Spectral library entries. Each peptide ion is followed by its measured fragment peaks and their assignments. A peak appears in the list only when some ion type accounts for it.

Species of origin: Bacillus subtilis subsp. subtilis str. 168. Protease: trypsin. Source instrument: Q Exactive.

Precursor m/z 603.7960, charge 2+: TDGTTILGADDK
129.067 228 int(GA)
129.103 182 y1-H2O
130.087 132 y1-NH3
147.113 218 y1
173.057 77 int(DG)
187.145 101 int(TI-CO)
189.088 525 a2
215.140 102 int(TI)
217.083 701 b2
244.130 67 y2-H2O
256.093 114 b3-H2O
262.142 446 y2
274.105 315 b3
357.142 130 b4-H2O
375.153 67 b4
377.169 186 y3
448.203 109 y4
458.190 101 b5-H2O
505.228 849 y5
618.312 999 y6
731.399 354 y7
832.441 468 y8
933.489 78 y9
990.517 373 y10
Conf.: secure, 99%

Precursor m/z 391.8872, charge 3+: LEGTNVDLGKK
102.056 140 E immonium
129.103 999 y1-H2O
130.087 139 y1-NH3
147.113 378 y1
215.140 965 a2
243.135 406 b2
273.120 131 int(GTN)
275.209 184 y2
332.230 507 y3
445.314 737 y4
466.266 168 y9²⁺
497.236 97 b5-H2O
515.250 103 b5
560.343 959 y5
659.409 317 y6
773.452 297 y7
1042.554 156 y10-H2O
Conf.: secure, 99%